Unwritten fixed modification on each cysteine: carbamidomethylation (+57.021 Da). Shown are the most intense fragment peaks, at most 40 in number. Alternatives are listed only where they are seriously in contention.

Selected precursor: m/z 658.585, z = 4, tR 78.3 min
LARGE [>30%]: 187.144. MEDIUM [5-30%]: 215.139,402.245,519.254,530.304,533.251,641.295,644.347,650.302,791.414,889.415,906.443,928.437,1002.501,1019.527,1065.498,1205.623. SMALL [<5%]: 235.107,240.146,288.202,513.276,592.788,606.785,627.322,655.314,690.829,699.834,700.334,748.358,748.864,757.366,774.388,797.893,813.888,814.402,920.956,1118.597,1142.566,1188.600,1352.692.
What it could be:
  TILDDLRAEDHFSVIDFNQNIR - 99%
Elemental formula: C115H179N33O38
Intensity explained: 77%
Cleavages seen: 12 of 21
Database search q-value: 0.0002
From protein: Inter-alpha-trypsin inhibitor heavy chain H2 (ITIH2, P19823)
Residues: 335-356
Organism: Homo sapiens
Measured neutral mass: 2630.311 Da
Annotation: 187.144 [a2]; 215.139 [b2]; 235.107 [internal-FS]; 288.202 [y2]; 402.245 [y3]; 513.276 [y4-NH3]; 530.304 [y4]; 627.322 [y5-NH3]; 644.347 [y5]; 748.358 [b13-H2O^2]; 748.864 [b13-H2O^2 iso1]; 757.366 [b13^2]; 774.388 [y6-NH3]; 791.414 [y6]; 797.893 [b14-H2O^2]; 889.415 [y7-NH3]; 906.443 [y7]; 920.956 [b16^2]; 1002.501 [y8-NH3]; 1019.527 [y8]; 1118.597 [y9]; 1142.566 [b10]; 1188.600 [y10-NH3]; 1205.623 [y10]; 1352.692 [y11]

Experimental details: Material from Homo sapiens was analysed. Sample conditions: material: Achilles tendon biopsy; clinical group: acute Achilles tendon rupture; method: C18 nanoLC, Q Exactive HF, data-dependent HCD. enzyme=trypsin. Fragmentation: HCD.